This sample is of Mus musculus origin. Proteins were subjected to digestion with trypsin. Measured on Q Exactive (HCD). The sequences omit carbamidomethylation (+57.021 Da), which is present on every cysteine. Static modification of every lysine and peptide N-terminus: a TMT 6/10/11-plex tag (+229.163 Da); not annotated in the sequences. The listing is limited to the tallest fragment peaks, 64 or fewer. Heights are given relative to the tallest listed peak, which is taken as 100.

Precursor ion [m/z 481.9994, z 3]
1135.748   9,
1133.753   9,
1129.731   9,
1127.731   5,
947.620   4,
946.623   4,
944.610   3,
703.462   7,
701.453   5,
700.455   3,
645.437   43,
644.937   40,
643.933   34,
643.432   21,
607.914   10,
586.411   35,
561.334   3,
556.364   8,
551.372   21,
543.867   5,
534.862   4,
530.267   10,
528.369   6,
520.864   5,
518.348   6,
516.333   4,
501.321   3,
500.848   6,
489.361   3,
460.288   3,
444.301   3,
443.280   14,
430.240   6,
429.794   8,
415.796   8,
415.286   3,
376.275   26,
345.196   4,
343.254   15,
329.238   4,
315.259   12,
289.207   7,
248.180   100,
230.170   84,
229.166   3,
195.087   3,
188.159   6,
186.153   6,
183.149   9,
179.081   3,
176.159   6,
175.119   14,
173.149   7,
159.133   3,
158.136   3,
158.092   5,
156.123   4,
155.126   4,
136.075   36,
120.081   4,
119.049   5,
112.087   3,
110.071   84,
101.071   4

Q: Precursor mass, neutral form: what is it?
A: First m/z − 1.00728, then × 3: 1442.976 Da.

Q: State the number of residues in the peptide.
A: It has 7 residues.

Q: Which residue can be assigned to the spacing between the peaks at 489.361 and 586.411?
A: The step is 97.050; proline (P) has residue mass 97.053 and matches it.

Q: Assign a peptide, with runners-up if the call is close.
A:
  ITGKPIK (prob. 0.99)

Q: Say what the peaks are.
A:
376.275,y1
489.361,y2
586.411,y3
500.848,y5^2
551.372,y6^2
343.254,b1
444.301,b2
501.321,b3
429.794,b4^2
534.862,b6^2
315.259,a1
230.170,intact tag

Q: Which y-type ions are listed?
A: y1, y2, y3, y5 and y6.

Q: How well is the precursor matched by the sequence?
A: We calculate m/z 482.0004, so the error is -2.0 ppm.

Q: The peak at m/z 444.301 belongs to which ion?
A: The ion observed at m/z 444.301 is b2. It represents the first 2 residues (IT), charge 1+.

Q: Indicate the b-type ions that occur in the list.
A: b1, b2, b3, b4 and b6.